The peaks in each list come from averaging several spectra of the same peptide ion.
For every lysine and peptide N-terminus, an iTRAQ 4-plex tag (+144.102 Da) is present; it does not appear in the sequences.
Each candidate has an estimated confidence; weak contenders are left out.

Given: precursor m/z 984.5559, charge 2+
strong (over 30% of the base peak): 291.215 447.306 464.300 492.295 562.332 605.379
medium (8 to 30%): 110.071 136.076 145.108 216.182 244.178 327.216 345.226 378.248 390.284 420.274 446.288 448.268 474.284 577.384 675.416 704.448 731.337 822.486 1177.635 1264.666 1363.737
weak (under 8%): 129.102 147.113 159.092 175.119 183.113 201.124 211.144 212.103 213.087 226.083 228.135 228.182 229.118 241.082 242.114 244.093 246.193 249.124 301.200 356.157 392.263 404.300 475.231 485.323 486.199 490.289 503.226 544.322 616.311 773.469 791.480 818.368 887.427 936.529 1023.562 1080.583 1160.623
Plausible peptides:
1. VTFIVSPGSNFIDGVK - 99%
Modifications: only the fixed ones; Theoretical neutral mass: 1967.0971 Da; Matched intensity: 76%; Bond coverage: 15 of 15; Protein match: Glideosome-associated protein 50 (GAP50, Q8I2X3); Taxon: Plasmodium falciparum
Labelled peaks:
ion	m/z
y3	447.31
b3	492.30
y1	291.22
b4	605.38
a3	464.30
y4	562.33
whole tag	145.11
y10	1177.64
a4	577.38
b3-H2O	474.28
b2	345.23
b5	704.45
b1	244.18
y11	1264.67
y5	675.42
y12	1363.74
y2	390.28
y6	822.49
a1	216.18
b2-H2O	327.22
internal PGSNF	503.23
b6	791.48
b6-H2O	773.47
y9	1080.58
internal PGSN	356.16
internal PGSNFI	616.31
internal ID-CO	201.12
internal TF	249.12
internal ID	229.12
y7	936.53
internal SPG	242.11
y4-H2O	544.32
y8	1023.56

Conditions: Source organism: Plasmodium falciparum. Fragmented using HCD.